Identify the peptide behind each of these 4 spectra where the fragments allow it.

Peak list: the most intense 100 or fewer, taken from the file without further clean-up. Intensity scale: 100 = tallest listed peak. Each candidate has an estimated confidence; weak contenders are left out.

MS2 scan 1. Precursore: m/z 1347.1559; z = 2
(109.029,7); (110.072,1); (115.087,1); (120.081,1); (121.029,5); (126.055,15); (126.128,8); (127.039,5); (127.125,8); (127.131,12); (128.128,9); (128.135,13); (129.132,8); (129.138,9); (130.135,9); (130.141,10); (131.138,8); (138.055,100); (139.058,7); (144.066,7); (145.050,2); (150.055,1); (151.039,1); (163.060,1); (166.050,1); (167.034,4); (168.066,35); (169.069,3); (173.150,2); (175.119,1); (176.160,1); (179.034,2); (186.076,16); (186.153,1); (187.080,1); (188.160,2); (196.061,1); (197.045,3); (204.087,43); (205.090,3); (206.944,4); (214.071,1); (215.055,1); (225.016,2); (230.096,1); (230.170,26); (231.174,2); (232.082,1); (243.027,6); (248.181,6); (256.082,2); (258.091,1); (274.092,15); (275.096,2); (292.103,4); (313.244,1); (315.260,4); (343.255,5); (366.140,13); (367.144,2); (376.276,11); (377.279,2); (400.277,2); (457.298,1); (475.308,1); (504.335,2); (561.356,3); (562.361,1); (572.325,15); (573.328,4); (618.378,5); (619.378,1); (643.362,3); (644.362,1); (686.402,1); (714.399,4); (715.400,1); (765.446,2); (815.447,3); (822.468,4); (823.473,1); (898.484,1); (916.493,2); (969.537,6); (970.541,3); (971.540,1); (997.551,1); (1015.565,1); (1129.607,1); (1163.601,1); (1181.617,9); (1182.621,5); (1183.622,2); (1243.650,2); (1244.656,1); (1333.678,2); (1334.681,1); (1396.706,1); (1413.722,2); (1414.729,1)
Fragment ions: no assignments
Likeliest peptide: none found

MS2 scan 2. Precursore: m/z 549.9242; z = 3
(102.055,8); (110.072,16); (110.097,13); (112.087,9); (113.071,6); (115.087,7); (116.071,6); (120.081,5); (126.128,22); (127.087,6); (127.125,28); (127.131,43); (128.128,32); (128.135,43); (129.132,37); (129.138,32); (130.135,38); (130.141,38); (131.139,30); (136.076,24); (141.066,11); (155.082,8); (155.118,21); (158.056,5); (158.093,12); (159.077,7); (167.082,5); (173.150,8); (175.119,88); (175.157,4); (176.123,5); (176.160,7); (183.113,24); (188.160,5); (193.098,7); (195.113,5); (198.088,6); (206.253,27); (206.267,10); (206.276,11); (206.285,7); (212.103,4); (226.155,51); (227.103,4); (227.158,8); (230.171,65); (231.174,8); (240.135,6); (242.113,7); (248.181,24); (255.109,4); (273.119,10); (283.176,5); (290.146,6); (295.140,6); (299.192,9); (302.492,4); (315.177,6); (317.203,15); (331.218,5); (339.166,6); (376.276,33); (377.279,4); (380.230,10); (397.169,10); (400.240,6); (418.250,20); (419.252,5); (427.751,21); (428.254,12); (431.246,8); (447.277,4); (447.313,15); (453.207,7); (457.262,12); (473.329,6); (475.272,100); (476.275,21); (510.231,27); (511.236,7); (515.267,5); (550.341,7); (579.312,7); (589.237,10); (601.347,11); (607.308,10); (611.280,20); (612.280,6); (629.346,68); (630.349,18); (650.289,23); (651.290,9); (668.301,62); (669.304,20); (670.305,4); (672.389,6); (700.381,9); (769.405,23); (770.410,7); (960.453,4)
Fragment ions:
mz,ion
175.12,y1 +R
290.15,y2 +D
453.21,y3 +Y
510.23,y4 +G
611.28,y5 +T
668.30,y6 +G
317.20,b1 +(tmt)-S
418.25,b2 +T
475.27,b3 +G
629.35,b5 +PG
700.38,b6 +A
158.09,y1-17
273.12,y2-17
650.29,y6-18
400.24,b2-18
457.26,b3-18
769.41,b7-98
447.28,a3
601.35,a5
672.39,a6
127.09,GP-28 internal
141.07,TG-18 internal
155.08,GP internal
159.08,TG internal
212.10,GPG internal
112.09,immonium R-17
136.08,immonium Y
230.17,cleaved tag
126.13,reporter ion
127.13,reporter ion
127.13,reporter ion
128.13,reporter ion
128.14,reporter ion
129.13,reporter ion
129.14,reporter ion
130.14,reporter ion
130.14,reporter ion
131.14,reporter ion
176.12,y1 iso1
231.17,cleaved tag iso1
419.25,b2 iso1
476.28,b3 iso1
511.24,y4 iso1
612.28,y5 iso1
630.35,b5 iso1
651.29,y6-18 iso1
669.30,y6 iso1
670.31,y6 iso2
770.41,b7-98 iso1
Likeliest peptide: (tmt)-STGPGAS(ph)LGTGYDR
Chance of being right: 99%
Molecular formula: C63[13C]4H108N18[15N]O27P; Precursor mass error: +0.2 ppm; Explained intensity: 68%; Species: Homo sapiens

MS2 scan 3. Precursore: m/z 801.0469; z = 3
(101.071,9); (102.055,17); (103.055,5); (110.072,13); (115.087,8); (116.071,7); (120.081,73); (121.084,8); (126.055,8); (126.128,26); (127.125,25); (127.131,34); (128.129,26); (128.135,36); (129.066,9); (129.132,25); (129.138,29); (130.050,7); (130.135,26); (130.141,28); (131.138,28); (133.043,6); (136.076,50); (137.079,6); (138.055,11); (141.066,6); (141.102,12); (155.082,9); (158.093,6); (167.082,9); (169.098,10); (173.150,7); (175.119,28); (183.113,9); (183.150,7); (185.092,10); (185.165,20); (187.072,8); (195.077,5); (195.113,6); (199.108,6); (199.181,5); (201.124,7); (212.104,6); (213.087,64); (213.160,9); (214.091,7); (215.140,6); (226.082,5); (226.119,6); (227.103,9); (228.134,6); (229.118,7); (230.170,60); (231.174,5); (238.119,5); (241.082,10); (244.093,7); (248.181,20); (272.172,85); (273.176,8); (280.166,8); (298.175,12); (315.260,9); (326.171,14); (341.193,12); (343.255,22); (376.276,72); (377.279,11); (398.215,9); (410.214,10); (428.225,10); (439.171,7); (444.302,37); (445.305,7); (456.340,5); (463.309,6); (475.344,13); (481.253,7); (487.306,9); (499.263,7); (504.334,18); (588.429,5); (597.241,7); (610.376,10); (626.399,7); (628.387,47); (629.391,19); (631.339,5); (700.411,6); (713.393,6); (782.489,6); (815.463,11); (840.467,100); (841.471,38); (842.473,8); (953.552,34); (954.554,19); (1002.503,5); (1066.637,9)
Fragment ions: no assignments
Likeliest peptide: not identified

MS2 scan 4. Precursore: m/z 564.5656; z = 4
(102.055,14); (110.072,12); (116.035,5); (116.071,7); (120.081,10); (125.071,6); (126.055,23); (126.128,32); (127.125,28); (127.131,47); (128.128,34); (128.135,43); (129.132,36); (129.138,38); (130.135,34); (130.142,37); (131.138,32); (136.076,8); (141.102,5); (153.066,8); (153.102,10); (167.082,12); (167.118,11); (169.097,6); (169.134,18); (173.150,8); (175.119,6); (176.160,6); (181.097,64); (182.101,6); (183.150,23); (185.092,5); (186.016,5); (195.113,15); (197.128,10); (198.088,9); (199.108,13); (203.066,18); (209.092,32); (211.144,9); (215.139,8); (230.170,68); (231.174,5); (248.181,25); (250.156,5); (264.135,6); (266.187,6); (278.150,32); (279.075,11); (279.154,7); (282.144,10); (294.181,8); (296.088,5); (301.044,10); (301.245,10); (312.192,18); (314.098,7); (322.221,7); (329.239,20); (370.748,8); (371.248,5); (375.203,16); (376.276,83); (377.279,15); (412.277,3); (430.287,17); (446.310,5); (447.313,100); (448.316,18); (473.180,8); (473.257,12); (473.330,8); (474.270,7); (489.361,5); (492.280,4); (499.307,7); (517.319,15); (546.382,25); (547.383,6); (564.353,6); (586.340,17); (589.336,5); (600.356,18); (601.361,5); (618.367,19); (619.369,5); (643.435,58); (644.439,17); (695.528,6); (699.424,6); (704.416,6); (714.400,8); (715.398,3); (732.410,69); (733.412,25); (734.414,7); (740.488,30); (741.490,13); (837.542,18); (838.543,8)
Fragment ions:
mz,ion
376.28,y1 +K(tmt)
447.31,y2 +A
546.38,y3 +V
643.44,y4 +P
322.22,y4^2
740.49,y5 +P
370.75,y5^2
837.54,y6 +P
329.24,b1 +(tmt)-V
430.29,b2 +T
517.32,b3 +S
618.37,b4 +T
732.41,b5 +N
412.28,b2-18
499.31,b3-18
600.36,b4-18
714.40,b5-18
301.25,a1
704.42,a5
167.12,PP-28 internal
169.13,PV-28 internal
181.10,PT-18 internal
183.15,PL-28 internal
195.11,PP internal
197.13,PV internal
199.11,PT internal
211.14,PL internal
279.08,T(ph)P internal
294.18,PPV internal
230.17,cleaved tag
126.13,reporter ion
127.13,reporter ion
127.13,reporter ion
128.13,reporter ion
128.14,reporter ion
129.13,reporter ion
129.14,reporter ion
130.14,reporter ion
130.14,reporter ion
131.14,reporter ion
182.10,PT-18 internal iso1
231.17,cleaved tag iso1
371.25,y5^2 iso1
377.28,y1 iso1
448.32,y2 iso1
547.38,y3 iso1
601.36,b4-18 iso1
619.37,b4 iso1
644.44,y4 iso1
715.40,b5-18 iso1
733.41,b5 iso1
734.41,b5 iso2
741.49,y5 iso1
838.54,y6 iso1
Likeliest peptide: (tmt)-VTSTNPLT(ph)PTPPPPVAK(tmt)
Chance of being right: 75%
Other possibilities: (tmt)-VTSTNPLTPT(ph)PPPPVAK(tmt) (confidence 25%)
Species: Homo sapiens

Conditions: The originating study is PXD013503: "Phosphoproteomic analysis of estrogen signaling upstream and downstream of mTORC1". Sample source (organism): Homo sapiens. Spectra were acquired on Q Exactive.